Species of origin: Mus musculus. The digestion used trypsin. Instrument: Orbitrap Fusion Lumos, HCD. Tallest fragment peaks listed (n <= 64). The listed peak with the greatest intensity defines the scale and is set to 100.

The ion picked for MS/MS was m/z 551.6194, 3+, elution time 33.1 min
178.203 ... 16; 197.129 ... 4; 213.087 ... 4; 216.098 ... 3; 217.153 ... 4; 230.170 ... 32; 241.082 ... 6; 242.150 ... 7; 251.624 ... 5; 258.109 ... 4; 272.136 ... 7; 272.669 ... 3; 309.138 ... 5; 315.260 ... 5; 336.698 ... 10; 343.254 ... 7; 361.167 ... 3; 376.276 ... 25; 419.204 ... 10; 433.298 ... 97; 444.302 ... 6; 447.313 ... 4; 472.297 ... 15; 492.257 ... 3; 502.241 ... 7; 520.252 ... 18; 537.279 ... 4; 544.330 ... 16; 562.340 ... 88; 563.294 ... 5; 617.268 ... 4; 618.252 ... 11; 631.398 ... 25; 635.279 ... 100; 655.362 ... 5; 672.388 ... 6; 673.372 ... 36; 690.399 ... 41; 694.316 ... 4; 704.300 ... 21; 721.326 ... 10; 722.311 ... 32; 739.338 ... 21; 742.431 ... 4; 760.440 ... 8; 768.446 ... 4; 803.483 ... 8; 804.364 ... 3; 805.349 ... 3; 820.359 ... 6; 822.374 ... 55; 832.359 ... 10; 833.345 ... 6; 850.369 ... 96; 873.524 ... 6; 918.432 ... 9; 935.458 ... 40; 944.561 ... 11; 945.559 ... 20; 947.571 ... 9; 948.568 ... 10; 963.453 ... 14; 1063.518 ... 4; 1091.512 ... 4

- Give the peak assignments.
  y(1) (376.276), y(2) (433.298), y(2)^2+ (217.153), y(3) (562.340), y(4) (690.399), y(5) (803.483), b(2) (272.136), b(3) (419.204), b(4) (520.252), b(5) (635.279), b(6) (722.311), b(7) (850.369), b(8) (963.453), b(9) (1091.512), y(3)-H2O (544.330), y(3)-H2O^2+ (272.669), y(4)-H2O (672.388), y(4)-NH3 (673.372), y(4)-H2O^2+ (336.698), b(4)-H2O (502.241), b(4)-H2O^2+ (251.624), b(5)-H2O (617.268), b(5)-NH3 (618.252), b(5)-H2O^2+ (309.138), b(6)-H2O (704.300), b(7)-H2O (832.359), b(7)-NH3 (833.345), a(4) (492.257), a(6) (694.316), a(7) (822.374), a(8) (935.458), a(9) (1063.518), int SQ (216.098), int QL (242.150), int QE (258.109), cleaved tag (230.170)

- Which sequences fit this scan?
  RDFTDSQLQEGK(+229.16)
Conf.: 99%

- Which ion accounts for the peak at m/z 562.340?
  At m/z 562.340 the ion is y(3), which denotes the last 3 residues (EGK), charge 1+.

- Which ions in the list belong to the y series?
  y1, y2, y3, y4 and y5.